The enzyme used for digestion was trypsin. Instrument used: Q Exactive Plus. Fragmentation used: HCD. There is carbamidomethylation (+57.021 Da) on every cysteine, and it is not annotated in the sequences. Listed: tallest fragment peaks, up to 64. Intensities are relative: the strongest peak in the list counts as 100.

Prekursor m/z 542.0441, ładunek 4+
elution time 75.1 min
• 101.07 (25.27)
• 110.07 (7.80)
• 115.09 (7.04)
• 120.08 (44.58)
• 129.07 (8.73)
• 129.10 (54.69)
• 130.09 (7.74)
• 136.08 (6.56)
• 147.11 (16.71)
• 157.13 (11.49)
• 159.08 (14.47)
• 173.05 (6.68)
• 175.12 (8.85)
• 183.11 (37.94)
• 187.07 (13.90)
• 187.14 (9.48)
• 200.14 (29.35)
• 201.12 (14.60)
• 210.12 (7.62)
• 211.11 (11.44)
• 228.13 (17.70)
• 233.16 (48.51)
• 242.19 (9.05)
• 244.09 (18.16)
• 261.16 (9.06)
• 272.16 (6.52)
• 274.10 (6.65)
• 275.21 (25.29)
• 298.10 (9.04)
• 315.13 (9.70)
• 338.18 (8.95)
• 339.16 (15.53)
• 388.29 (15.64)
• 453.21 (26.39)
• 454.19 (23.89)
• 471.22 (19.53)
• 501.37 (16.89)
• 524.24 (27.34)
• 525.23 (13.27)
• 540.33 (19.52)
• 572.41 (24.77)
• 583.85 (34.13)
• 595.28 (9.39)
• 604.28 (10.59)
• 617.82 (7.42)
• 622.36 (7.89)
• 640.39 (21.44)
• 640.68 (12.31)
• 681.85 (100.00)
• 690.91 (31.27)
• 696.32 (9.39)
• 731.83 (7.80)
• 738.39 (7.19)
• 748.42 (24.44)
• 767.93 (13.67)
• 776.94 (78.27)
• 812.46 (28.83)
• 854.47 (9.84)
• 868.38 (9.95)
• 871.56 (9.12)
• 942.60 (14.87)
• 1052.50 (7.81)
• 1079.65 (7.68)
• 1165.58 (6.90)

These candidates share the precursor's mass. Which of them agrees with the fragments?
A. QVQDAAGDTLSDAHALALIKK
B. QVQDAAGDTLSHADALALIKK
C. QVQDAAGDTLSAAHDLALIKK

B (QVQDAAGDTLSHADALALIKK). b and y ions with a match: 15 for A, 17 for B and 15 for C.

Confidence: firm, 99%
What each peak is: a1 101.07, Imm-H 110.07, internal-AG 129.07, y1-H2O 129.10, y1-NH3 130.09, y1 147.11, internal-DA-CO 159.08, internal-GD 173.05, internal-LS-H2O 183.11, internal-DA 187.07, a2 200.14, internal-LS 201.12, b2-H2O 210.12, b2-NH3 211.11, b2 228.13, internal-IK 242.19, internal-QD 244.09, internal-GDT 274.10, y2 275.21, internal-QDA 315.13, b3-H2O 338.18, b3-NH3 339.16, y3 388.29, b4-H2O 453.21, b4-NH3 454.19, b4 471.22, y4 501.37, b5-H2O 524.24, b5-NH3 525.23, y10^2 540.33, y5 572.41, y11^2 583.85, b6-H2O 595.28, y12^2 640.39, y13^2 690.91, b14-H2O^2 696.32, b15-H2O^2 731.83, y14^2 748.42, y15-H2O^2 767.93, y15^2 776.94, y16^2 812.46, b9-H2O 868.38, y8 871.56, y9 942.60, y10 1079.65